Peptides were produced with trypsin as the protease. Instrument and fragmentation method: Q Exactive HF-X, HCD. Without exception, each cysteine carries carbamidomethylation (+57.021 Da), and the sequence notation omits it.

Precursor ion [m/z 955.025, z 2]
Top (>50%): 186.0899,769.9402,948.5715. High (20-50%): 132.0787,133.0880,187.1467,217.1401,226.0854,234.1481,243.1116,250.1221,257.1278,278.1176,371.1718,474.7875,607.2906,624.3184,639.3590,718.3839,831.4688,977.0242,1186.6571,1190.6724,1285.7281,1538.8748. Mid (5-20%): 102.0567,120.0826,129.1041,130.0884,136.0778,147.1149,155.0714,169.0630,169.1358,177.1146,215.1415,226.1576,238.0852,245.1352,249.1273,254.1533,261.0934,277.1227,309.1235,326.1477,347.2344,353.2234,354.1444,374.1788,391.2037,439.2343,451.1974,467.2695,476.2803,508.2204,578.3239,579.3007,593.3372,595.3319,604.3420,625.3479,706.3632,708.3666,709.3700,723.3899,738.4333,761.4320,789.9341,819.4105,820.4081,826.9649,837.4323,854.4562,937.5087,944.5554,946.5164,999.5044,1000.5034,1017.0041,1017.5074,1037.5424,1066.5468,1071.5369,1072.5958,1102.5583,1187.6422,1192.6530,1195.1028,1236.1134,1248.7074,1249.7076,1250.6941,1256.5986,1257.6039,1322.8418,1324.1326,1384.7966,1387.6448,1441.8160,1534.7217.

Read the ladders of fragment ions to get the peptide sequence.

Precursor m/z 955.025 at 2+ works out to 1908.035 Da neutral mass.

Reading from the C-terminal end, the y series starts at water plus a proton (19.018):
y1 147.1149: +128.0971 = K
y2 234.1481: +87.0332 = S
y3 347.2344: +113.0863 = L/I
y4 476.2803: +129.0459 = E
y5 604.3420: +128.0617 = Q
y6 718.3839: +114.0419 = N
y7 831.4688: +113.0849 = L/I
y8 944.5554: +113.0866 = L/I
y10 1186.6571: +242.1017 = a gap that may be N + Q (this step gives no order)
y11 1285.7281: +99.0710 = V
y12 1384.7966: +99.0685 = V
y13 1441.8160: +57.0194 = G
y14 1538.8748: +97.0588 = P
Last y ion to MH+: 370.17 = an unresolved gap

b series read N-terminus first; origin at a proton (1.007):
b2 186.0899: +185.0826 = a gap that may be A + N, or G + Q (this step gives no order)
b3 257.1278: +71.0379 = A
b4 371.1718: +114.0440 = N
b(n) 624.3184: +253.1466 = a gap that may be P + R (this step gives no order)
b(n) 723.3899: +99.0715 = V
b(n) 837.4323: +114.0424 = N

Across the two ladders, b 837.4323 to the complement of y 944.5554: 128.06 = Q

So far the sequence reads <185.0826>ANPGVVNQLLNQELSK, with masses in place of the unread parts. Mass does not tell L from I, so L stands for either.

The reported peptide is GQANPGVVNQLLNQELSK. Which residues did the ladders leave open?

185.0826 = GQ (calculated 185.080)
Peptide mass: 1908.006 Da (calculated).

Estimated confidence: very high
Marked peaks: 147.1149 [y1], 234.1481 [y2], 347.2344 [y3], 476.2803 [y4], 604.3420 [y5], 718.3839 [y6], 831.4688 [y7], 944.5554 [y8], 1186.6571 [y10], 1285.7281 [y11], 1384.7966 [y12], 1441.8160 [y13], 1538.8748 [y14], 769.9402 [y14^2+], 826.9649 [y15^2+], 186.0899 [b2], 257.1278 [b3], 371.1718 [b4], 624.3184 [b7], 723.3899 [b8], 837.4323 [b9], 129.1041 [y1-H2O], 130.0884 [y1-NH3], 761.4320 [y14-NH3^2+], 169.0630 [b2-NH3], 354.1444 [b4-NH3], 451.1974 [b5-NH3], 508.2204 [b6-NH3], 607.2906 [b7-NH3], 706.3632 [b8-NH3], 820.4081 [b9-NH3], 946.5164 [prec-NH3^2+], 243.1116 [internal NQ], 254.1533 [internal PGV], 353.2234 [internal PGVV], 467.2695 [internal PGVVN], 595.3319 [internal PGVVNQ], 102.0567 [imm E]